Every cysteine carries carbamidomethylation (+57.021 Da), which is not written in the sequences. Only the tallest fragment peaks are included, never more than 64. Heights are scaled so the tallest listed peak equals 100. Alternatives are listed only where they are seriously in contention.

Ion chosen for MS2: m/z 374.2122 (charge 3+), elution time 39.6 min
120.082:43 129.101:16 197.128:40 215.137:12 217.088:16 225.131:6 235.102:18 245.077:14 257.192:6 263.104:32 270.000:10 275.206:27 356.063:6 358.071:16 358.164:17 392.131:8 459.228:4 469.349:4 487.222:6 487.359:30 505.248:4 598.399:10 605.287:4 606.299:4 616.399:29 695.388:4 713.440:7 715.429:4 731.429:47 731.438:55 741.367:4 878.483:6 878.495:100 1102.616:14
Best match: ELFDELVKK
Confidence in the match: 0.99
Molecular formula: C52H85N11O16
Monoisotopic mass: 1119.6176 Da
Precursor error: -2.5 ppm
Explained intensity: 63%
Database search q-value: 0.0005
Neutral mass: 1119.615 Da
What each peak is:
m/z 120.082: imm(F)
m/z 129.101: y1-H2O
m/z 215.137: a2
m/z 245.077: internal DE
m/z 257.192: y2-H2O
m/z 263.104: internal FD
m/z 275.206: y2
m/z 358.164: internal DEL
m/z 469.349: y4-H2O
m/z 487.222: b4-H2O
m/z 487.359: y4
m/z 598.399: y5-H2O
m/z 616.399: y5
m/z 731.429: y6
m/z 878.495: y7

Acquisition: The proteins were cleaved with trypsin.